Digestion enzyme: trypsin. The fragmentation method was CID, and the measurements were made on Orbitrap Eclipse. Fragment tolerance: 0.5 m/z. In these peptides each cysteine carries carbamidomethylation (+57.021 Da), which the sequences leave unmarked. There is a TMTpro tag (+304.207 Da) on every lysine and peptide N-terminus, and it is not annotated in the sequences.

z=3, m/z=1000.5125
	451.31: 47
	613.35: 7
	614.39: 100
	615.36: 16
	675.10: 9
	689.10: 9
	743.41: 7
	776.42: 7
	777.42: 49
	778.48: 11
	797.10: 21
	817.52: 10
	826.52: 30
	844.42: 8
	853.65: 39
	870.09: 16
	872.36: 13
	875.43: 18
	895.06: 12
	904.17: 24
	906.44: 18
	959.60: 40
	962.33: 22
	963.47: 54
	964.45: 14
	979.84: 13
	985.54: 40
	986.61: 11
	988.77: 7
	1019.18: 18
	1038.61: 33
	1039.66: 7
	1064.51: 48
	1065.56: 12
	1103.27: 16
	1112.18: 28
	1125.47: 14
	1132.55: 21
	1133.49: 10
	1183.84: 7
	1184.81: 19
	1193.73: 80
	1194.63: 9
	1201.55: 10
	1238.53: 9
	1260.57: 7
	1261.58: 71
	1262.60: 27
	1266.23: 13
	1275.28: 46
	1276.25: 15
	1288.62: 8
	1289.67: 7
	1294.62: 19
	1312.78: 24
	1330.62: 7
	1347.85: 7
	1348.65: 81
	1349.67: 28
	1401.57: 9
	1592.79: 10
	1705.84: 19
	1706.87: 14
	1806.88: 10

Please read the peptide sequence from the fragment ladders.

At charge 3+, a precursor m/z of 1000.5125 gives a neutral mass of 2998.516 Da.

y series, C-terminal residue first, counted from water plus a proton (19.018):
y1 451.31: +432.29 = K(+304.21)
y2 614.39: +163.08 = Y
y3 777.42: +163.03 = Y
y4 906.44: +129.02 = E
y5 963.47: +57.03 = G
y6 1064.51: +101.04 = T
y8 1294.62: +230.11 = maybe D + D, or E + T, or M + V; order not shown
Spacing between the final y ion and MH+: 1704.90 = an unread stretch

b series read N-terminus first; origin at a proton (1.007):
b(n) 743.41: +742.40 = an unread stretch
b(n) 872.36: +128.95 = E
b(n) 985.54: +113.18 = L/I
b(n) 1132.55: +147.01 = F
b(n) 1261.58: +129.03 = E
b(n) 1348.65: +87.07 = S
b(n) 1592.79: +244.14 = maybe D + E, or F + P, or L/I + M, or M(+15.99) + P; order not shown
b(n) 1705.84: +113.05 = L/I
b(n) 1806.88: +101.04 = T

Given the precursor mass, the b ion at 1806.88 and the y ion at 1064.51 break bonds that are 129.14 apart: E

What the steps support is (742.40 Da)ELFES(244.14 Da)LTETGEYYK; they leave the rest open. L = Leu or Ile.

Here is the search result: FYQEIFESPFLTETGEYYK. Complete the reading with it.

The gap of 742.40 is (tmtpro)-FYQ, calculated 742.397.
The gap of 244.14 is PF, calculated 244.121.
The whole peptide comes to 2998.514 Da, against 2998.516 measured.

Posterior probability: 0.99
Explained peaks: 451.31 y1, 614.39 y2, 777.42 y3, 906.44 y4, 963.47 y5, 1064.51 y6, 1294.62 y8, 826.52 y11^2, 870.09 y12^2, 743.41 b3, 872.36 b4, 985.54 b5, 1132.55 b6, 1261.58 b7, 1348.65 b8, 1592.79 b10, 797.10 b10^2, 1705.84 b11, 853.65 b11^2, 1806.88 b12, 904.17 b12^2, 1019.18 b14^2, 1112.18 b16^2, 1275.28 b18^2, 817.52 y11-H2O^2, 1330.62 b8-H2O, 895.06 b12-H2O^2, 959.60 b13-H2O^2, 1038.61 b15-H2O^2, 1103.27 b16-H2O^2, 844.42 a4 or b11-H2O^2, 1266.23 b18-H2O^2 or y18-NH3^2, 778.48 y3 iso1, 964.45 y5 iso1, 986.61 b5 iso1, 1065.56 y6 iso1, 1133.49 b6 iso1, 1262.60 b7 iso1, 1349.67 b8 iso1, 1706.87 b11 iso1